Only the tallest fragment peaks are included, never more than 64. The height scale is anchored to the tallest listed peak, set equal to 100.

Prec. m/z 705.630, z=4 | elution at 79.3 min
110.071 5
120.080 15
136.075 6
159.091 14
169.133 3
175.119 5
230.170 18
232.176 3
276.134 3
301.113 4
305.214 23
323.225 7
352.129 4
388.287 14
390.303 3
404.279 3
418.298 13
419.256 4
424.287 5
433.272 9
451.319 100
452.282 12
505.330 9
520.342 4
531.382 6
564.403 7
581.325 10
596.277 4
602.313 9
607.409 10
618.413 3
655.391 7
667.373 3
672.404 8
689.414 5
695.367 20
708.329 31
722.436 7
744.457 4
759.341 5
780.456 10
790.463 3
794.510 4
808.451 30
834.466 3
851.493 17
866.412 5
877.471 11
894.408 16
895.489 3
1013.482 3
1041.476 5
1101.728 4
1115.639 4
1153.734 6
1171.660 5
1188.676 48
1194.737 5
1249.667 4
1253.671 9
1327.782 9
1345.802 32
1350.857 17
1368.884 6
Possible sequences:
  (+304.21)-QC(+57.02)DWFQGDQPVK(+304.21)N(+0.98)GVK(+304.21), 0.98
Elemental formula: C107[13C]21H198N26[15N]6O36S; Theoretical neutral mass: 2818.4894 Da; Share of listed intensity explained: 38%; Bonds covered: 8 of 15; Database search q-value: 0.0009; Protein match: Collagen alpha-3(VI) chain (Col6a3, E9PWQ3); Protein positions: 2832-2847; Taxon: Mus musculus; Order taken from the database: C2-D3, Q6-Q9, P10-K12, G14-V15
Peak identities: y_1 (451.319), y_3 (607.409), y_4 (722.436), y_7 (1350.857), b_1 (433.272), b_3 (708.329), b_4 (894.408), b_5 (1041.476), a_4 (866.412), a_5 (1013.482), QGD internal (301.113), PVK(+304.21)N(+0.98) internal (744.457), immonium F (120.080), immonium W (159.091), intact tag (305.214)

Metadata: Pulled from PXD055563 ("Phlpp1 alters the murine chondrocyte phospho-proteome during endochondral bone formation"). Sampled organism(s): Mus musculus. The sample: material: chondrocytes; extract: total protein (unenriched); fraction: 05. Protein cleavage by trypsin. Instrument: Orbitrap Fusion Lumos.